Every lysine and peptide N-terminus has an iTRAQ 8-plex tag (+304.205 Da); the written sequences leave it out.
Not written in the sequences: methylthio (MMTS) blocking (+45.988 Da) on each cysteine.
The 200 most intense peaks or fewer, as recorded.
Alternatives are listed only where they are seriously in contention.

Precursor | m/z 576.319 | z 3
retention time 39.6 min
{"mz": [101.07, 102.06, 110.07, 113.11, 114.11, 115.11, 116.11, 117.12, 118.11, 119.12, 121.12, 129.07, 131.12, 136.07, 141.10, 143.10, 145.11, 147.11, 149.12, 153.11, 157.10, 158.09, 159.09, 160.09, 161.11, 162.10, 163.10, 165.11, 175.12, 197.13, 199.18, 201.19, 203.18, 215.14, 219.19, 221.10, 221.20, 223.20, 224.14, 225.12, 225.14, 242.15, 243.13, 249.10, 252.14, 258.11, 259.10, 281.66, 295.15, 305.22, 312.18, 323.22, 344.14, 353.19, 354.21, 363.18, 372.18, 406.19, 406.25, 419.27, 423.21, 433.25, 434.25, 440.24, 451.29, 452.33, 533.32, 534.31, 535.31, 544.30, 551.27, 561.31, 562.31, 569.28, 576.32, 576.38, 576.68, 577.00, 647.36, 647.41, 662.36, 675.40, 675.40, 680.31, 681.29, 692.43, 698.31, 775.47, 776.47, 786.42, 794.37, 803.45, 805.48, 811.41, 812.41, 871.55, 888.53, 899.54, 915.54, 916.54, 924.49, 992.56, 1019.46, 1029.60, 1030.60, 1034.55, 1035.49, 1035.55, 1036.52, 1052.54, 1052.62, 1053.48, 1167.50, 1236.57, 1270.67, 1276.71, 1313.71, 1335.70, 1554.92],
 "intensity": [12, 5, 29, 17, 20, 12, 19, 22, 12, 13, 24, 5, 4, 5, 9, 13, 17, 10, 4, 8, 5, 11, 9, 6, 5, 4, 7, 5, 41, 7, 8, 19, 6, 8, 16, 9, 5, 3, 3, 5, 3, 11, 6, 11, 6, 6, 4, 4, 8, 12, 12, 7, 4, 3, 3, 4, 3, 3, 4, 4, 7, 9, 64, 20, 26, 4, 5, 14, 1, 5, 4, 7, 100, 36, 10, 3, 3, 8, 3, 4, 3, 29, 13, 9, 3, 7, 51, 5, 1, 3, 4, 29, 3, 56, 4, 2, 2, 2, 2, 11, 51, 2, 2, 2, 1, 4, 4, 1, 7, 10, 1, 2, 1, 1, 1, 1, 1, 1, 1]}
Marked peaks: 175.12 = y1 +R, 312.18 = y2 +H, 440.24 = y3 +Q, 569.28 = y4 +E, 698.31 = y5 +E, 811.41 = y6 +L, 924.49 = y7 +L, 1052.54 = y8 +Q, 647.36 = y10++ +QL, 434.25 = b1 +E, 562.31 = b2 +Q, 675.40 = b3 +L, 803.45 = b4 +Q, 916.54 = b5 +L, 158.09 = y1-NH3, 295.15 = y2-NH3, 423.21 = y3-NH3, 551.27 = y4-H2O, 680.31 = y5-H2O, 681.29 = y5-NH3, 794.37 = y6-NH3, 1034.55 = y8-H2O, 544.30 = b2-H2O, 786.42 = b4-NH3, 1270.67 = b8-NH3, 534.31 = a2, 647.41 = a3, 775.47 = a4, 576.32 = p+++, 215.14 = internal-LE-CO, 242.15 = internal-QL, 243.13 = internal-LE, 258.11 = internal-EQ, 101.07 = Q immonium, 102.06 = E immonium, 110.07 = H immonium, 113.11 = reporter ion, 114.11 = reporter ion, 115.11 = reporter ion, 116.11 = reporter ion, 117.12 = reporter ion, 118.11 = reporter ion, 119.12 = reporter ion, 535.31 = a2 M+1, 776.47 = a4 M+1, 812.41 = y6 M+1, 1035.55 = y8-H2O M+1
Top candidate: EQLQLLEEQHR 0.99
Modifications: only the fixed ones; Calculated monoisotopic mass: 1725.9317 Da; Protein's organism: Homo sapiens; Order not shown by the fragments: none

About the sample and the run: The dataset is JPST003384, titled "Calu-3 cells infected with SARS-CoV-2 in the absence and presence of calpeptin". The sample under study is from Homo sapiens. The sample: strain: Calu-3; material: cells. The protein sample was treated with trypsin for digestion. Instrument used: TripleTOF 5600.